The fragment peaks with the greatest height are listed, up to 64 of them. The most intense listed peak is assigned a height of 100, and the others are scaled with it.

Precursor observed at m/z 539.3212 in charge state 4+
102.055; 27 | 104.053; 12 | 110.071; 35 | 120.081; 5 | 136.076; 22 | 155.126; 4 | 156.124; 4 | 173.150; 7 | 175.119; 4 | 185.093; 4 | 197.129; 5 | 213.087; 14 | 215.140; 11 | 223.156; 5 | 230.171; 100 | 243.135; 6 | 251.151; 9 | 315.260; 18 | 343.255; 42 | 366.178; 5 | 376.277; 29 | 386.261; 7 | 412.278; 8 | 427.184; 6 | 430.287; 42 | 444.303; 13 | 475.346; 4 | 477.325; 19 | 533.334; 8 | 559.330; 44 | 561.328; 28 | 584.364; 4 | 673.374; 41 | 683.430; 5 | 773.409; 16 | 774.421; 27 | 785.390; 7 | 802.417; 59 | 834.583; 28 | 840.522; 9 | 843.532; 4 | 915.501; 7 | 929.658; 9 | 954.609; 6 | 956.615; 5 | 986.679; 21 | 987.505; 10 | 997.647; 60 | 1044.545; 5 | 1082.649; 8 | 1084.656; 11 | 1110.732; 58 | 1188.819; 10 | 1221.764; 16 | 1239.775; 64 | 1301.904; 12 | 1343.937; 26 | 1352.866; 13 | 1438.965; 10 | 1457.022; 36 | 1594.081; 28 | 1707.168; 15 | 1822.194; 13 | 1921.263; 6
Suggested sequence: (tmt)-ITDNELELYK(tmt)TK(tmt)
Posterior probability: 99%
Molecular formula: C89[13C]12H167N18[15N]3O29 | Calculated monoisotopic mass: 2153.2552 Da | Precursor error: +0.2 ppm | Share of listed intensity explained: 60% | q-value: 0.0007 | Taxon: Homo sapiens | Observed mass: 2153.256 Da
What each peak is: 230.171 is cleaved tag, 1239.775 is y6, 997.647 is y4, 802.417 is b5, 1110.732 is y5, 559.330 is b3, 343.255 is b1, 673.374 is b4, 376.277 is y1, 834.583 is y3, 102.055 is Imm-E, 774.421 is a5, 136.076 is Imm-Y, 477.325 is y2, 315.260 is a1, 1221.764 is y6-18, 444.303 is b2, 1352.866 is y7, 215.140 is int. EL-28, 785.390 is b5-17, 915.501 is b6, 243.135 is int. EL, 1044.545 is b7

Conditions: Organism: Homo sapiens. Sample details: strain: iPSC line with NKX2-1 GFP and SFTPC tdTomato reporters; material: iPSC-derived alveolar epithelial type 2 cells; genotype: doxycycline-inducible KRAS G12D in AAVS1; extract: whole proteome; tmt mix: doxycycline vs vehicle. The proteins were cleaved with trypsin. The measurements were made on Q Exactive HF-X. The software merged each recognised isotope cluster into one peak at charge 1.